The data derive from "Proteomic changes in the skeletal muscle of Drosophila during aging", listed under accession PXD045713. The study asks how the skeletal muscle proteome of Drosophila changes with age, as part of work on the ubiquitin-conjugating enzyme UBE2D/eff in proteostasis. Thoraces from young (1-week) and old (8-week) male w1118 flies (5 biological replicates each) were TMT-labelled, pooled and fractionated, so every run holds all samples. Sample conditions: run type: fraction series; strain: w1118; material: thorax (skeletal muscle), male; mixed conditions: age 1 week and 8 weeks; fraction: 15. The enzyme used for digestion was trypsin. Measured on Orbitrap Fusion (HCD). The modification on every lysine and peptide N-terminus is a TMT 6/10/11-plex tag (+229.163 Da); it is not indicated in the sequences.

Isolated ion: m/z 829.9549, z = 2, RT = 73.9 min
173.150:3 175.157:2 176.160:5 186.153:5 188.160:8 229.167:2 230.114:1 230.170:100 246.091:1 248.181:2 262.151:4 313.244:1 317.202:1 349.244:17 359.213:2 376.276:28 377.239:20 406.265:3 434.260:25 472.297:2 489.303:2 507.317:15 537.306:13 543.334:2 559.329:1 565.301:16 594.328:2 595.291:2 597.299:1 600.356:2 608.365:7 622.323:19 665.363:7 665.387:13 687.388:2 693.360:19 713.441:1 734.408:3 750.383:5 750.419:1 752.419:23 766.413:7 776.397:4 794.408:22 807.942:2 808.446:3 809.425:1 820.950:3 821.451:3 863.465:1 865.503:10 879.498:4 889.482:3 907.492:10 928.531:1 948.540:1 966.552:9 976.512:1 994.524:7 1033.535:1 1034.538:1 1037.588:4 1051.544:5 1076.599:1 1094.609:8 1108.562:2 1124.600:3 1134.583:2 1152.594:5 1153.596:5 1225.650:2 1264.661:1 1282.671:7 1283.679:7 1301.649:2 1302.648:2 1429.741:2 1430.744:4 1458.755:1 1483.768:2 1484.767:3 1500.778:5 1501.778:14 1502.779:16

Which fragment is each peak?
cleaved tag = 230.17; y1 = 376.28; b2 = 434.26; y5 = 752.42; b6 = 794.41; b1 = 377.24; b5 = 693.36; b4 = 622.32; a1 = 349.24; b3 = 565.30; y2 = 507.32; a3 = 537.31; y4 = 665.39; y6 = 865.50; b7 = 907.49; y7 = 966.55; y9 = 1094.61; y3 = 608.37; b8 = 994.52; y11 isotope = 1283.68; a6 = 766.41; a5 = 665.36; y11 = 1282.67; b10 isotope = 1153.60; b10 = 1152.59; b9 = 1051.54; b6-H2O = 776.40; a7 = 879.50; y8 = 1037.59; b7-H2O = 889.48; parent-H2O^2 isotope = 821.45; a2 = 406.27; parent-H2O^2 = 820.95; a10 = 1124.60; y5-H2O = 734.41; y10 = 1225.65; a4 = 594.33; y2-H2O = 489.30; b10-H2O = 1134.58; b8-H2O = 976.51; GAT internal = 230.11; b9-H2O isotope = 1034.54; b9-H2O = 1033.54; y7-H2O = 948.54; y9-H2O = 1076.60; GMG internal = 246.09; y11-H2O = 1264.66

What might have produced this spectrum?
#1 FGMGATLSGTMK, probability 99%

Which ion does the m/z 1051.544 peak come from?
The m/z 1051.544 peak is b9, meaning the first 9 residues (FGMGATLSG), charge 1+.

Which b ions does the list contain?
b1, b2, b3, b4, b5, b6, b7, b8, b9 and b10.

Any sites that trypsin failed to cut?
No site was missed.